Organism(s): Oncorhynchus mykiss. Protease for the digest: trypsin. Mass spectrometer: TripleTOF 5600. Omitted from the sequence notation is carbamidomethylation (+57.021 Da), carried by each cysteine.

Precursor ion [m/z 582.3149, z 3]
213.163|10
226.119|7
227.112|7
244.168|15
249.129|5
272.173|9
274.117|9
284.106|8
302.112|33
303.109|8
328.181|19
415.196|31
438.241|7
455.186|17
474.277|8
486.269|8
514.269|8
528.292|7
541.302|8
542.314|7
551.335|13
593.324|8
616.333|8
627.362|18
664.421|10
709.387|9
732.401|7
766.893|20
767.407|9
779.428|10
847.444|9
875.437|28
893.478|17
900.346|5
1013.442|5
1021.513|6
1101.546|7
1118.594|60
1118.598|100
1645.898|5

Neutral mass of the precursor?
In daltons, 1743.923, from (m/z − 1.00728) × 3.

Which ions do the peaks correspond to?
244.168 y2 +PK
438.241 y4 +GH
551.335 y5 +L
664.421 y6 +L
779.428 y7 +D
893.478 y8 +N
1118.594 y10 +PQ
616.333 y11++ +I
709.387 y12++ +W
766.893 y13++ +D
1645.898 y14 +L
213.163 b2 +VL
328.181 b3 +D
514.269 b4 +W
627.362 b5 +I

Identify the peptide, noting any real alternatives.
VLDWIPQNDLLGHPK, probability 0.99